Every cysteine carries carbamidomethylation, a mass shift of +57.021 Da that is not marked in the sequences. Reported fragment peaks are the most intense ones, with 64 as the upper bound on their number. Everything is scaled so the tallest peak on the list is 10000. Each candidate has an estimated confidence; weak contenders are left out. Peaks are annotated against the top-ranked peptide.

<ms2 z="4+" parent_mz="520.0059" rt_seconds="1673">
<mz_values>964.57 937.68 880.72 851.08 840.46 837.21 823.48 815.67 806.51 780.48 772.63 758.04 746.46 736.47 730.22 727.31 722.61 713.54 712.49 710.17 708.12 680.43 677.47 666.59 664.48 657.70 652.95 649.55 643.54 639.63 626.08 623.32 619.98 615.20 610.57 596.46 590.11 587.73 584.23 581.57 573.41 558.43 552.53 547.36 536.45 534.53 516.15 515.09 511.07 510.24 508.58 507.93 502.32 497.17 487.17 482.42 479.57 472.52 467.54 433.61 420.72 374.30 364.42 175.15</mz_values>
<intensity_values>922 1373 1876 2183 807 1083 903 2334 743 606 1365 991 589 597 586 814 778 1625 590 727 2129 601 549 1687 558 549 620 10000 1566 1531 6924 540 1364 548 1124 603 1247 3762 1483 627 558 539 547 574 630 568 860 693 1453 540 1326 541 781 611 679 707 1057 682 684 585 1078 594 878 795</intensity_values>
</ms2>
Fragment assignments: y7 806.51, y10++ 590.11, y11++ 639.63, y12++ 708.12, y13++ 772.63, y14++ 837.21, y16+++ 626.08, y17+++ 649.55, y17-H2O++ 964.57, b5-H2O 516.15, a2 175.15, b15+++ or y15+++ 587.73, y15++ or b15++ 880.72
Peptide candidates:
#1 MADSEEHVTDRVNYLAVK (98%)
Modified residues: none | Elemental formula: C88H141N25O31S | Matched intensity: 43% | Backbone bonds with an ion: 8 of 17 | Observed mass: 2075.994 Da | Order not fixed by the main ion series: D3-S4, T9-R11, V12-K18

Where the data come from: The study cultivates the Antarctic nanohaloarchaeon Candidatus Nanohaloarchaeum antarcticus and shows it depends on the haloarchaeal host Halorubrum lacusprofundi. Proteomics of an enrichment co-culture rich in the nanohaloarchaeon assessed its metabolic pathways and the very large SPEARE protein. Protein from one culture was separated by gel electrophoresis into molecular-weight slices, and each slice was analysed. Sample conditions: run type: fraction series; organism: Candidatus Nanohaloarchaeum antarcticus with Halorubrum lacusprofundi (enrichment co-culture); material: cells (whole cell protein extract); extract: SDS-PAGE gel slice, in-gel trypsin digest; fraction: gel slice 52-95 kDa. Digest: trypsin. Instrument for these spectra: Orbitrap Fusion Lumos. Expect fragment mass errors of up to 0.5 m/z.